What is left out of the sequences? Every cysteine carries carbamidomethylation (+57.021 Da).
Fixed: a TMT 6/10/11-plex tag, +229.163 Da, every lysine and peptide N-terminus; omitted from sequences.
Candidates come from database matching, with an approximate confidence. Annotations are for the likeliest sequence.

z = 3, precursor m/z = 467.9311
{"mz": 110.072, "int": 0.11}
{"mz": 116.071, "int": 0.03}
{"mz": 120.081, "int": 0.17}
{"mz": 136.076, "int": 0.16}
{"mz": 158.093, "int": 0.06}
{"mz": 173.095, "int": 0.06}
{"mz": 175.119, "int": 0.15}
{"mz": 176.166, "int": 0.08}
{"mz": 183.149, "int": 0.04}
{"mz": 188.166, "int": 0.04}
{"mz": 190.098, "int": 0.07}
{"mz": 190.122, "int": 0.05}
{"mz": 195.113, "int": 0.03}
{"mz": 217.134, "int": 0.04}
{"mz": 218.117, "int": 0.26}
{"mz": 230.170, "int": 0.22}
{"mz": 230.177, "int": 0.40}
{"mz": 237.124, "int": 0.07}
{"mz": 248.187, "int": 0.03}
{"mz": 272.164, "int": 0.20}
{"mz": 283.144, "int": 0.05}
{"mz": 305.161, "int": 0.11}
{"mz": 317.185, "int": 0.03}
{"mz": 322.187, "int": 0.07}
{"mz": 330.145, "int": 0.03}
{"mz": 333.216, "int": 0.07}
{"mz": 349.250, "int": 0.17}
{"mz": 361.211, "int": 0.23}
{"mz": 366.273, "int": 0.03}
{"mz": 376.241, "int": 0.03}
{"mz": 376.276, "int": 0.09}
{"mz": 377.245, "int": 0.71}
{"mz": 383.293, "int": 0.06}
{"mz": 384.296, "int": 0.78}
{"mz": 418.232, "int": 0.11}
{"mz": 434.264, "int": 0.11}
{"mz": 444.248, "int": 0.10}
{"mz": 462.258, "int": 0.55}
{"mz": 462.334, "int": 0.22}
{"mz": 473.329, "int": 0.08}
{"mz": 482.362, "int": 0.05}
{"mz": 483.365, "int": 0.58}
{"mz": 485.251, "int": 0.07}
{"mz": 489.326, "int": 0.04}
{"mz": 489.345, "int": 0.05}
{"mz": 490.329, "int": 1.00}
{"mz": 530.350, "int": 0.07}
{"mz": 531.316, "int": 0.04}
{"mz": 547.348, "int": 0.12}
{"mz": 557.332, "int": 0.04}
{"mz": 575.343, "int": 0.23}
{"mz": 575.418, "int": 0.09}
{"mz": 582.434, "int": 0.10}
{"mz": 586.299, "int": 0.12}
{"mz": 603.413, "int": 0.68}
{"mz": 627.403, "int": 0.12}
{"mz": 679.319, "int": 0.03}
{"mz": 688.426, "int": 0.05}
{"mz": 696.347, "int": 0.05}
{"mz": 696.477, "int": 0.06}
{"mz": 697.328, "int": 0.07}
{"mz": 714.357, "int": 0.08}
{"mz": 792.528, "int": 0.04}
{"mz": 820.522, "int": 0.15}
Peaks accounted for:
mz,ion
175.119,y1
322.187,y2
485.251,y3
586.299,y4
714.357,y5
361.211,b1
462.258,b2
575.343,b3
688.426,b4
158.093,y1-NH3
305.161,y2-NH3
696.347,y5-H2O
697.328,y5-NH3
444.248,b2-H2O
557.332,b3-H2O
333.216,a1
434.264,a2
547.348,a3
120.081,F immonium
136.076,Y immonium
230.170,intact tag
What it could be:
1) MTILQTYFR	99%
PTMs: only the fixed ones | Protein's organism: Homo sapiens | Precursor neutral mass: 1400.771 Da

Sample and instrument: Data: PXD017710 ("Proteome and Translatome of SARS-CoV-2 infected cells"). The sample derives from Homo sapiens. Peptides were produced with trypsin as the protease. Data were collected with HCD fragmentation on Q Exactive HF.